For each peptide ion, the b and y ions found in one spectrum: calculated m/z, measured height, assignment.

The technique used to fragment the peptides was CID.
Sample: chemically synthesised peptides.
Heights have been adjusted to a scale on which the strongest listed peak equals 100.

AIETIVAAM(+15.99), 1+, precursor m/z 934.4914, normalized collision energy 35
> 308.13(3) [y3]
> 314.17(3) [b3]
> 407.20(14) [y4]
> 415.22(4) [b4]
> 520.28(4) [y5]
> 528.30(17) [b5]
> 621.33(4) [y6]
> 627.37(44) [b6]
> 698.41(45) [b7]
> 750.37(6) [y7]
> 769.45(100) [b8]

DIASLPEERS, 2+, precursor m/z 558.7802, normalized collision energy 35
> 229.12(10) [b2]
> 262.15(1) [y2]
> 300.16(8) [b3]
> 309.15(1) [y5++]
> 365.69(1) [y6++]
> 387.19(8) [b4]
> 391.19(2) [y3]
> 409.21(1) [y7++]
> 444.72(14) [y8++]
> 500.27(35) [b5]
> 501.27(8) [y9++]
> 506.26(25) [b9++]
> 520.24(4) [y4]
> 597.32(1) [b6]
> 617.29(100) [y5]
> 726.37(2) [b7]
> 730.37(15) [y6]
> 817.41(18) [y7]
> 855.41(2) [b8]
> 888.44(25) [y8]
> 1011.51(2) [b9]

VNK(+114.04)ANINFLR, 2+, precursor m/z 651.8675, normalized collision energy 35
> 214.12(2) [b2]
> 288.20(11) [y2]
> 331.70(1) [y5++]
> 435.27(22) [y3]
> 456.26(40) [b3]
> 508.27(1) [b8++]
> 527.29(22) [b4]
> 545.31(100) [y8++]
> 549.31(59) [y4]
> 564.81(1) [b9++]
> 602.33(31) [y9++]
> 641.34(6) [b5]
> 662.40(23) [y5]
> 754.42(21) [b6]
> 776.44(68) [y6]
> 847.48(85) [y7]
> 868.46(7) [b7]
> 1015.53(7) [b8]
> 1089.62(12) [y8]
> 1128.62(10) [b9]

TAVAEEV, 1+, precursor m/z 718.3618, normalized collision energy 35
> 247.13(2) [y2]
> 272.16(3) [b3]
> 343.20(4) [b4]
> 376.17(6) [y3]
> 447.21(11) [y4]
> 472.24(36) [b5]
> 546.28(21) [y5]
> 601.28(100) [b6]

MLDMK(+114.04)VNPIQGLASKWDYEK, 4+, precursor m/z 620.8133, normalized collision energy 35
> 245.13(5) [b2]
> 360.16(5) [b3]
> 416.71(2) [b6++]
> 439.22(4) [y3]
> 442.22(1) [y11+++]
> 473.73(7) [b7++]
> 491.20(3) [b4]
> 512.27(36) [y13+++]
> 513.75(3) [y8++]
> 522.25(3) [b8++]
> 550.28(17) [y14+++]
> 554.25(1) [y4]
> 570.29(3) [y9++]
> 578.80(6) [b9++]
> 580.98(1) [b15+++]
> 583.31(5) [y15+++]
> 598.80(6) [y10++]
> 642.83(1) [b10++]
> 662.83(37) [y11++]
> 664.02(15) [y16+++]
> 681.34(1) [b17+++]
> 707.70(20) [y17+++]
> 719.37(5) [y12++]
> 733.34(4) [b5]
> 735.70(2) [b18+++]
> 740.33(13) [y5]
> 746.04(100) [y18+++]
> 767.90(54) [y13++]
> 778.71(5) [b19+++]
> 783.74(24) [y19+++]
> 824.92(31) [y14++]
> 832.41(6) [b6]
> 874.45(10) [y15++]
> 946.45(5) [b7]
> 995.52(2) [y16++]

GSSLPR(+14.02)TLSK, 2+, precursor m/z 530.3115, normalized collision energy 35
> 232.09(4) [b3]
> 234.14(10) [y2]
> 345.18(2) [b4]
> 347.23(1) [y3]
> 358.23(12) [y6++]
> 414.77(10) [y7++]
> 448.28(4) [y4]
> 458.28(27) [y8++]
> 501.80(10) [y9++]
> 612.35(3) [b6]
> 618.39(3) [y5]
> 713.39(2) [b7]
> 715.45(100) [y6]
> 826.48(24) [b8]
> 828.53(6) [y7]
> 913.51(18) [b9]
> 915.56(4) [y8]

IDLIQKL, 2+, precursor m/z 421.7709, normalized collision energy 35
> 132.10(6) [y1]
> 229.12(49) [b2]
> 260.20(12) [y2]
> 307.72(7) [y5++]
> 342.20(32) [b3]
> 356.22(7) [b6++]
> 365.23(3) [y6++]
> 388.26(36) [y3]
> 455.29(13) [b4]
> 501.34(43) [y4]
> 583.34(11) [b5]
> 614.42(100) [y5]
> 711.44(19) [b6]
> 729.45(28) [y6]

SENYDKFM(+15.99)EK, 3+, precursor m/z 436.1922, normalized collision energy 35
> 217.08(13) [b2]
> 349.68(3) [y5++]
> 407.19(3) [y6++]
> 488.73(9) [y7++]
> 545.75(100) [y8++]
> 570.26(2) [y4]
> 610.27(5) [y9++]

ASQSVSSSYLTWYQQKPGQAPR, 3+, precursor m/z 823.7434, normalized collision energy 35
> 473.24(3) [b5]
> 586.81(3) [y10++]
> 625.34(3) [y6]
> 679.85(4) [y11++]
> 786.92(5) [y13++]
> 868.45(7) [y14++]
> 911.97(9) [y15++]
> 955.48(17) [y16++]
> 999.00(100) [y17++]
> 999.98(22) [b18++]
> 1048.53(14) [y18++]
> 1092.05(24) [y19++]
> 1156.08(3) [y20++]

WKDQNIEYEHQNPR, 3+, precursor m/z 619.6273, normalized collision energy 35
> 272.17(4) [y2]
> 315.18(6) [b2]
> 326.17(7) [y5++]
> 386.21(5) [y3]
> 390.69(1) [y6++]
> 430.21(2) [b3]
> 472.22(10) [y7++]
> 514.27(11) [y4]
> 536.74(2) [y8++]
> 558.27(11) [b4]
> 593.29(5) [y9++]
> 603.77(2) [b9++]
> 650.31(6) [y10++]
> 651.33(11) [y5]
> 672.31(5) [b5]
> 714.34(9) [y11++]
> 736.33(2) [b11++]
> 771.85(100) [y12++]
> 780.37(4) [y6]
> 785.39(2) [b6]
> 793.36(3) [b12++]
> 835.90(16) [y13++]
> 841.88(6) [b13++]
> 914.44(3) [b7]
> 943.44(6) [y7]
> 1072.48(4) [y8]
> 1206.54(2) [b9]

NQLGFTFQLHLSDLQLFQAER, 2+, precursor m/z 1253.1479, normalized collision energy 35
> 375.20(2) [y3]
> 413.21(1) [b4]
> 503.26(8) [y4]
> 560.28(2) [b5]
> 650.33(16) [y5]
> 661.33(2) [b6]
> 728.88(2) [y12++]
> 763.41(19) [y6]
> 807.92(1) [b14++]
> 808.40(3) [b7]
> 891.47(17) [y7]
> 922.99(3) [y15++]
> 936.46(3) [b8]
> 973.51(9) [y16++]
> 1004.55(70) [y8]
> 1047.04(10) [y17++]
> 1049.54(8) [b9]
> 1075.56(28) [y18++]
> 1101.57(2) [b19++]
> 1119.58(20) [y9]
> 1132.10(35) [y19++]
> 1186.60(29) [b10]
> 1196.13(3) [y20++]
> 1206.61(80) [y10]
> 1299.68(31) [b11]
> 1319.70(58) [y11]
> 1386.72(9) [b12]
> 1456.75(100) [y12]
> 1501.74(34) [b13]
> 1569.84(41) [y13]
> 1614.83(10) [b14]
> 1697.90(19) [y14]
> 1742.89(13) [b15]
> 1844.97(14) [y15]
> 1855.97(10) [b16]
> 1946.01(11) [y16]

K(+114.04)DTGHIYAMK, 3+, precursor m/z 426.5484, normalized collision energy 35
> 139.58(1) [y2++]
> 147.11(9) [y1]
> 175.10(3) [y3++]
> 179.59(1) [b2++]
> 256.63(3) [y4++]
> 258.62(2) [b4++]
> 278.15(4) [y2]
> 313.17(28) [y5++]
> 327.15(27) [b5++]
> 349.19(11) [y3]
> 358.17(25) [b2]
> 381.70(16) [y6++]
> 383.70(20) [b6++]
> 410.21(12) [y7++]
> 459.22(6) [b3]
> 460.74(100) [y8++]
> 465.23(6) [b7++]
> 500.75(25) [b8++]
> 512.25(37) [y4]
> 516.24(8) [b4]
> 518.25(21) [y9++]
> 566.27(23) [b9++]
> 625.34(26) [y5]
> 653.30(13) [b5]
> 920.47(3) [y8]
> 1000.48(2) [b8]
> 1035.49(3) [y9]

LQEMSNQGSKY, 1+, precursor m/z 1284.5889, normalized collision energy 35
> 371.19(4) [b3]
> 454.23(6) [y4]
> 502.23(4) [b4]
> 582.29(17) [y5]
> 589.27(5) [b5]
> 696.33(38) [y6]
> 703.31(15) [b6]
> 783.36(67) [y7]
> 831.37(42) [b7]
> 888.39(22) [b8]
> 914.40(100) [y8]
> 975.42(25) [b9]
> 1043.45(81) [y9]
> 1103.52(88) [b10]
> 1171.50(6) [y10]